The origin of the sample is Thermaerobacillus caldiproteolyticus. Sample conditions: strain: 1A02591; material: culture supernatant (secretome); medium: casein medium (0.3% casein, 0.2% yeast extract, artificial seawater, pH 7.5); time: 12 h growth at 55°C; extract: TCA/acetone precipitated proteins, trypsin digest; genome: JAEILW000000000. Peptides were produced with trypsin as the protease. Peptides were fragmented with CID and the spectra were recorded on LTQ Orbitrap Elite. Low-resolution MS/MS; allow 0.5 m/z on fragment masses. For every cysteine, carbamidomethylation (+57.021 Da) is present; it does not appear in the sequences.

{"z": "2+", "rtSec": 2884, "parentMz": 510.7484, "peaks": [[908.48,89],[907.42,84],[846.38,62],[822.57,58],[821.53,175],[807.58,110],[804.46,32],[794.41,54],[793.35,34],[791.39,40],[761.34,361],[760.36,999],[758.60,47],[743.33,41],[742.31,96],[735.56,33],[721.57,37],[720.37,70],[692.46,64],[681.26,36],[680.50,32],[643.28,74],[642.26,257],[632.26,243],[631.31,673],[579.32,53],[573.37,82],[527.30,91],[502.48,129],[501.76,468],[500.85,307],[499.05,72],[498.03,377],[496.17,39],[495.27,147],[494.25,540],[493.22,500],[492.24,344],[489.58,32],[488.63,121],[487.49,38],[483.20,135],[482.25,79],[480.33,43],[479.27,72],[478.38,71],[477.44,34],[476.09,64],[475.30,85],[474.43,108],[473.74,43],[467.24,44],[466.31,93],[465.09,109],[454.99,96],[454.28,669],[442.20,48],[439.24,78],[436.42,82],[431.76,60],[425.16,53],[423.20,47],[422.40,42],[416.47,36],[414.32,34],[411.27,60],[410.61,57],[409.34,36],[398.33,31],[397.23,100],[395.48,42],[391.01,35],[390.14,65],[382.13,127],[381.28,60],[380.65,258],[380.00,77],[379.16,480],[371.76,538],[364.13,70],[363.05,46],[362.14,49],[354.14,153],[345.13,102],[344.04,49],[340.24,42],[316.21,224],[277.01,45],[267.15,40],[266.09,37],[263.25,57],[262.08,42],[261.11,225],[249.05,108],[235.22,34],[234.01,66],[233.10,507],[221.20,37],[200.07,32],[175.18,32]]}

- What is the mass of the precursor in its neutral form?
  It is 1019.482 Da, since (m/z − 1.00728) × 2 gives that value.

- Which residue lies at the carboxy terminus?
  Arginine (R)

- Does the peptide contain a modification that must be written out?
  No, there is none to report.

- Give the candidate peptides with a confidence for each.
  1. LFEHDGFR - almost certain

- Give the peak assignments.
  175.18 y1
233.10 a2
261.11 b2
316.21 y5^2+
379.16 y3
380.00 y3 iso1
380.65 y6^2+
390.14 b3
454.28 y7^2+
494.25 y4
495.27 y4 iso1
501.76 precursor-H2O^2+
527.30 b4
631.31 y5
632.26 y5 iso1
642.26 b5
643.28 b5 iso1
681.26 b6-H2O
742.31 y6-H2O
760.36 y6
761.34 y6 iso1
846.38 b7
907.42 y7

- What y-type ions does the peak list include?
  y1, y3, y4, y5, y6 and y7.

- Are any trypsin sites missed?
  Zero.

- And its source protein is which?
  Ribonuclease BN (tRNA processing enzyme) (HNR31_001591, A0A7V9Z694), residues 23 to 30.

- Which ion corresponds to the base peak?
  The identity of the m/z 760.36 peak is y6: the last 6 residues (EHDGFR), charge 1+.